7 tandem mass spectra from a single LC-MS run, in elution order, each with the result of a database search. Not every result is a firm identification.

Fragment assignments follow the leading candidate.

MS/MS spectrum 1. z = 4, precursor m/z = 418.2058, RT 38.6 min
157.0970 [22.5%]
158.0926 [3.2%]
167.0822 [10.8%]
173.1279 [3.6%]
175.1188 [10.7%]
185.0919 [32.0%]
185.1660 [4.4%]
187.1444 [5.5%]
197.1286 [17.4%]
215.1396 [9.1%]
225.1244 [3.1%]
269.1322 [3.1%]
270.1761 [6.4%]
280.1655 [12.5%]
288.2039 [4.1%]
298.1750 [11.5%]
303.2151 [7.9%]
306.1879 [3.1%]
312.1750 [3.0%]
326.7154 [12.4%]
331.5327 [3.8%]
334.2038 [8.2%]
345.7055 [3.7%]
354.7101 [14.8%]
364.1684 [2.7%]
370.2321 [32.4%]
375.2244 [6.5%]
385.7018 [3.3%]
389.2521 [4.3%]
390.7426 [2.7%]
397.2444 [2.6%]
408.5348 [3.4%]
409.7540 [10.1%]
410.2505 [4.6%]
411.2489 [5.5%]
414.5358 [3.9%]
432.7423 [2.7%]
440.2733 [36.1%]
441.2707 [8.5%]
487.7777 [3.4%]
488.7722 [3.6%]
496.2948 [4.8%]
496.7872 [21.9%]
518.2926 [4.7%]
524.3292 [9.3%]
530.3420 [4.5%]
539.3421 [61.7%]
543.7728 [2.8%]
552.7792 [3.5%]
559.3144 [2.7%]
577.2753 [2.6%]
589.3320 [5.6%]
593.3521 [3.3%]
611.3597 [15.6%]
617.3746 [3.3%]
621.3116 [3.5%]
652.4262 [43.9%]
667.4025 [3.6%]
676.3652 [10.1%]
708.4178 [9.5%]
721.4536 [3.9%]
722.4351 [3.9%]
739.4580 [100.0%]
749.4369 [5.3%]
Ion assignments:
y1-NH3 158.09
y1 175.12
y2 288.20
y3 389.25
y11³⁺ 414.54
y4 518.29
y10-H2O²⁺ 543.77
y10²⁺ 552.78
y5 589.33
y11²⁺ 621.31
y6 676.37
Candidates, best first:
  QNSVHGSFHSAETLR (probable, 90%)

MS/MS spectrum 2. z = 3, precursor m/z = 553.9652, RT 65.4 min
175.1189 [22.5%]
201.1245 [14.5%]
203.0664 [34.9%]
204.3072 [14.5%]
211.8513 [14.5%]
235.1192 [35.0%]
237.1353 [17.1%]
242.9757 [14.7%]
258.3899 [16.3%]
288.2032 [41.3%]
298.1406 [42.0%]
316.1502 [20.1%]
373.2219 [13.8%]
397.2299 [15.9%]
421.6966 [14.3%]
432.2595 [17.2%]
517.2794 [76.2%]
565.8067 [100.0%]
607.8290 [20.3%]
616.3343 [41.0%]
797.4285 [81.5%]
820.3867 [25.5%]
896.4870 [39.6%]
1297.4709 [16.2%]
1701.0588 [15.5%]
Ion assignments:
y1 175.12
int SL 201.12
b2 203.07
int PH 235.12
int HV 237.14
b3-H2O 298.14
b3 316.15
y3 373.22
y9²⁺ 517.28
y10²⁺ 565.81
y11²⁺ 616.33
y7 797.43
y8 896.49
Candidates, best first:
  DSLITPHVSHLSTPR (secure, 99%)

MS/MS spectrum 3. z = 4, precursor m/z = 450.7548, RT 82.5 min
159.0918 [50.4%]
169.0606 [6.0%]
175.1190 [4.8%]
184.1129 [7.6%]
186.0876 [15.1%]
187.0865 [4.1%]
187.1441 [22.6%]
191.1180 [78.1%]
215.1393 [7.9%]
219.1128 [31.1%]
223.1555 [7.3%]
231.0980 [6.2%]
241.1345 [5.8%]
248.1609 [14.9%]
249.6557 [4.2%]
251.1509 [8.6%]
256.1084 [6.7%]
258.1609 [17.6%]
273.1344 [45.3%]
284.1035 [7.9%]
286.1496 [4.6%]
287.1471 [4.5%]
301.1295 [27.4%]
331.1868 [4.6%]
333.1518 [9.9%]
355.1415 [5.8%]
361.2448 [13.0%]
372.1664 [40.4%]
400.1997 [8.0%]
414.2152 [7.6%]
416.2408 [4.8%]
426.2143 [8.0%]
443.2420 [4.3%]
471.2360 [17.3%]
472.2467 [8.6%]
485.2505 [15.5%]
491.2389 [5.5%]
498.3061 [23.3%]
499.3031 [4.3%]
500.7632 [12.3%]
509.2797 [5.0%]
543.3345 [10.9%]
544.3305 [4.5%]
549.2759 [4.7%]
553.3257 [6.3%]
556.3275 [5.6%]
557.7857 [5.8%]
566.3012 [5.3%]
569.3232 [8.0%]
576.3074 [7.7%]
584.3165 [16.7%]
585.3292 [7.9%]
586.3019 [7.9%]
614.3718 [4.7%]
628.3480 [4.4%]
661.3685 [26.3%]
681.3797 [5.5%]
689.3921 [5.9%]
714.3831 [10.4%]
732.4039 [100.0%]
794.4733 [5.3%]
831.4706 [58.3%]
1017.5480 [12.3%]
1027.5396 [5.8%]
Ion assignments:
y1 175.12
b4 472.25
y5 576.31
b5 585.33
b12-H2O²⁺ 661.37
y6 689.39
b6 714.38
Candidates, best first:
  SREVLELGQVLDTGKR (probable, 90%)

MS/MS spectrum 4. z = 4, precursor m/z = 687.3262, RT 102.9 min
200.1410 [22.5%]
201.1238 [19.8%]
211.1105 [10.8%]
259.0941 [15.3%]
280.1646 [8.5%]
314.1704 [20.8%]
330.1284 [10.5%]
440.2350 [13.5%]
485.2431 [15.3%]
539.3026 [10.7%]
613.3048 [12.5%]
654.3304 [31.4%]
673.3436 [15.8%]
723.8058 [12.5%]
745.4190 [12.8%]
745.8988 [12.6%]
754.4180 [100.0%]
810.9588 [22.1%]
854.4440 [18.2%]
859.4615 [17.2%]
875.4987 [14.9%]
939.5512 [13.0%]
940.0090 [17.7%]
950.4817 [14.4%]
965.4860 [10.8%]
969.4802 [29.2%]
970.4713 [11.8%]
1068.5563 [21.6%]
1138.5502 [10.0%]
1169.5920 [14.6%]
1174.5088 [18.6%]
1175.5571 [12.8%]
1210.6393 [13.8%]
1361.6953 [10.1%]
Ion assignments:
a2 200.14
b2-NH3 211.11
y4 440.24
y9²⁺ 485.24
y5 539.30
y6 654.33
b12-H2O²⁺ 723.81
y8 854.44
y9 969.48
y10 1068.56
y11 1169.59
Candidates, best first:
  QVFDSLHM[Oxidation]DPYDLTVDSLDVHAGR (probable, 90%)

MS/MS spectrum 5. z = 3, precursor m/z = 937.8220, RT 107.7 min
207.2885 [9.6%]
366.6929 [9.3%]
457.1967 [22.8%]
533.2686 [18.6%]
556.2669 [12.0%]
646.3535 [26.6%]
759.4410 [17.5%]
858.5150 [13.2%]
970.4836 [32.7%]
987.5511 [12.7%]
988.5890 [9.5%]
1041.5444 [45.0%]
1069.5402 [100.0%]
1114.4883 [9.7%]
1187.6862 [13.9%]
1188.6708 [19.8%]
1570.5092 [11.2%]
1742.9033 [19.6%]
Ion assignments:
int PTEE 457.20
y5 533.27
int PTEEV 556.27
y6 646.35
y7 759.44
y8 858.52
b8 970.48
y9 987.55
a9 1041.54
b9 1069.54
y11 1187.69
y16 1742.90
Candidates, best first:
  RAQQETQQVPTEEVSLEVLLSNGQK (probable, 90%)

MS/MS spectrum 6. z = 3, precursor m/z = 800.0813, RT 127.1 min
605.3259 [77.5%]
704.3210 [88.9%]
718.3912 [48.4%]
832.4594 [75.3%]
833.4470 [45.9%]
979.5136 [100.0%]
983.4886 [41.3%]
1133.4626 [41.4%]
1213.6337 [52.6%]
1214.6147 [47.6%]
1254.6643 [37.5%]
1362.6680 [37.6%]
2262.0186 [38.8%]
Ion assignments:
y5 605.33
b6 704.32
y7 832.46
y8 979.51
b9-H2O 983.49
y10 1213.63
Candidates, best first:
  MPFAWAPISLASFFNISTLER (probable, 90%)

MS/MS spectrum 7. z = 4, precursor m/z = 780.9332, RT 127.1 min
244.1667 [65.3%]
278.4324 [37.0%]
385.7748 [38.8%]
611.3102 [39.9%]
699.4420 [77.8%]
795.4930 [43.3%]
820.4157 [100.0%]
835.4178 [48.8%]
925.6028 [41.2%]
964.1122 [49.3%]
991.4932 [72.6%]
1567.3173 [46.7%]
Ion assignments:
y2 244.17
y6 699.44
y7-NH3 795.49
b15²⁺ 820.42
y8 925.60
b18²⁺ 991.49
Candidates, best first:
  LPTALWSGGRDWLADINDITILLTQIPK (uncertain, 60%)
  other (uncertain, 40%)

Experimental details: Sample species: Mus musculus. Digestion enzyme: trypsin. Mass spectrometer Orbitrap Exploris 480, fragmentation HCD.